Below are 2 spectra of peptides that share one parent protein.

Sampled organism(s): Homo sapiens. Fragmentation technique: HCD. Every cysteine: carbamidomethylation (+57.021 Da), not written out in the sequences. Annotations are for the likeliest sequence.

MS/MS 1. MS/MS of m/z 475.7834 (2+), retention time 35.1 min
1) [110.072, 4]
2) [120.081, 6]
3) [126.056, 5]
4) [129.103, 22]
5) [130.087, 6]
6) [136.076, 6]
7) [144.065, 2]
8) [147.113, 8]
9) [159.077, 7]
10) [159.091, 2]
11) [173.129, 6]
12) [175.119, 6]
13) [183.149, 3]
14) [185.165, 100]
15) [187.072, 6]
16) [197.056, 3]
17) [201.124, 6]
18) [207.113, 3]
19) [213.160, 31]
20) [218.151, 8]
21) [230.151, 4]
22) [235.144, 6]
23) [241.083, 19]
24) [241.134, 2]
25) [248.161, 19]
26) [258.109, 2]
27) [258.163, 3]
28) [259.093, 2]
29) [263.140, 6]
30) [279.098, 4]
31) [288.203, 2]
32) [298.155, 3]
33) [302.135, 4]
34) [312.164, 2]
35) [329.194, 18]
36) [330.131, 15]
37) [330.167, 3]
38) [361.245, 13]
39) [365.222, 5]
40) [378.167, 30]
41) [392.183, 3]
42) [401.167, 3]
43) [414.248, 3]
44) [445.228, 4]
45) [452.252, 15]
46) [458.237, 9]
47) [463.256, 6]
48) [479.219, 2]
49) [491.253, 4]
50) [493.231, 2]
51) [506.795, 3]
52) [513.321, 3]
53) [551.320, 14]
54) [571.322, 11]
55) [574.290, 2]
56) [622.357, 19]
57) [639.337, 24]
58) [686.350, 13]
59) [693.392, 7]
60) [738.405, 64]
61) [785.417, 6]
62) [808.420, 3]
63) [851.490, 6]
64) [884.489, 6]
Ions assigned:
147.11	y1 +K
248.16	y2 +T
361.25	y3 +I
639.34	y5 +YD
738.41	y6 +V
851.49	y7 +I
213.16	b2 +VI
129.10	y1-18
130.09	y1-17
230.15	y2-18
185.17	a2
235.14	internal VY-28
263.14	internal VY
279.10	internal YD
330.17	internal DIT
378.17	internal VYD
392.18	internal YDI
491.25	internal IVYD
493.23	internal YDIT
136.08	Y immonium
What it could be:
#1 VIVYDITK	99%

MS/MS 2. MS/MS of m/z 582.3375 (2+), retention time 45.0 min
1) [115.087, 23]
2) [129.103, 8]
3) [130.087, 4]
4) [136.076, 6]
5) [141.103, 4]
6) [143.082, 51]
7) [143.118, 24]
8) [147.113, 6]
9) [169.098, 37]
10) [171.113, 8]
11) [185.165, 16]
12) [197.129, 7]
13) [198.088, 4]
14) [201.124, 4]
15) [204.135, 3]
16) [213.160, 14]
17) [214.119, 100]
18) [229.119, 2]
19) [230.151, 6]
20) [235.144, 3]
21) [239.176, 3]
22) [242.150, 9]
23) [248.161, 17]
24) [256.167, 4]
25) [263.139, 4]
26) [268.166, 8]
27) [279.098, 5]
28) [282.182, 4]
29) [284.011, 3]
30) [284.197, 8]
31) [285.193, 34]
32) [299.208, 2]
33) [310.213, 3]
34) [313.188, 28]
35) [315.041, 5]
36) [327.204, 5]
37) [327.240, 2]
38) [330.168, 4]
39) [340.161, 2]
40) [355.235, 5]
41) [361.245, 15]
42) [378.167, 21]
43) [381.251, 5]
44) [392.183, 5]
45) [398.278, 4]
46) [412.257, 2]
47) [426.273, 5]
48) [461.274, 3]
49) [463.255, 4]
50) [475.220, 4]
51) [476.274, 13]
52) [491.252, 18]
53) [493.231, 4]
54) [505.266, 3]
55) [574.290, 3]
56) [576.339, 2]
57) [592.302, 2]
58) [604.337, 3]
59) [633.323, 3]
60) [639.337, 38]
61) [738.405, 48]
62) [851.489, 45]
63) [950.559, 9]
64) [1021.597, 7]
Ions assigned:
147.11	y1 +K
248.16	y2 +T
361.25	y3 +I
476.27	y4 +D
639.34	y5 +Y
738.41	y6 +V
851.49	y7 +I
950.56	y8 +V
1021.60	y9 +A
143.08	b2 +AA
214.12	b3 +A
313.19	b4 +V
426.27	b5 +I
129.10	y1-18
130.09	y1-17
230.15	y2-18
115.09	a2
285.19	a4
398.28	a5
143.12	internal AV-28
171.11	internal AV
185.17	internal VI-28
201.12	internal DI-28
213.16	internal VI
229.12	internal DI
235.14	internal VY-28
242.15	internal AAV
263.14	internal VY
279.10	internal YD
284.20	internal AVI
330.17	internal DIT
355.24	internal AAVI
378.17	internal VYD
392.18	internal YDI
491.25	internal IVYD
493.23	internal YDIT
136.08	Y immonium
What it could be:
#1 AAAVIVYDITK	99%

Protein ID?
Ras-related protein Rab-31 (RAB31, Q13636).

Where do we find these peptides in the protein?
AAAVIVYDITK (80-90), VIVYDITK (83-90).

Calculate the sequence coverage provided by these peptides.
The protein has 195 residues and they cover 11 of them (6%).